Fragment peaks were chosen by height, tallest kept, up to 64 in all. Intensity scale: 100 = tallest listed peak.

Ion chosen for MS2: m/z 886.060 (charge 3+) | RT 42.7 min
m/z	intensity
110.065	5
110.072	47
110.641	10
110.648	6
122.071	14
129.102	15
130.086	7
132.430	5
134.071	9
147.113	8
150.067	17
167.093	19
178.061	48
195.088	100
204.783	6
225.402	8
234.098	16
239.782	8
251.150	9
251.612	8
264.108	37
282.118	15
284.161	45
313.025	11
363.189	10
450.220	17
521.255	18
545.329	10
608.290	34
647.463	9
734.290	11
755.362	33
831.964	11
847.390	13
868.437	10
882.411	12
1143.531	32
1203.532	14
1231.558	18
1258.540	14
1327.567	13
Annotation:
| m/z | ion |
|---|---|
| 147.113 | y1 +K |
| 363.189 | y3 +TD |
| 450.220 | y4 +S |
| 521.255 | y5 +A |
| 608.290 | y6 +S |
| 755.362 | y7 +F |
| 868.437 | y8 +L |
| 1143.531 | y11 +GSM |
| 1258.540 | y12 +D |
| 1231.558 | y23++ |
| 195.088 | b2 +GH |
| 282.118 | b3 +S |
| 882.411 | b9 |
| 129.102 | y1-H2O |
| 130.086 | y1-NH3 |
| 264.108 | b3-H2O |
| 167.093 | a2 |
| 251.150 | int. LH |
| 110.072 | immonium H |
Potential peptides:
  GHSGAVMELHYN[Deamidated]TDGSMLFSASTDK (almost certain, 98%)
PTMs: deamidation on N12; Elemental formula: C112H170N30O41S2; Calculated mass: 2655.1581 Da; Matched intensity: 60%; Bond coverage: 12 of 24; Protein match: U5 small nuclear ribonucleoprotein 40 kDa protein (SNRNP40, Q96DI7); Location: 107-131; Measured neutral mass: 2655.158 Da; Residues the ladder does not order: G1-H2, G4-L9, H10-T13, G15-M17, T23-D24

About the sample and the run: This one is from Homo sapiens. Protease used: trypsin. Fragmentation was done with HCD.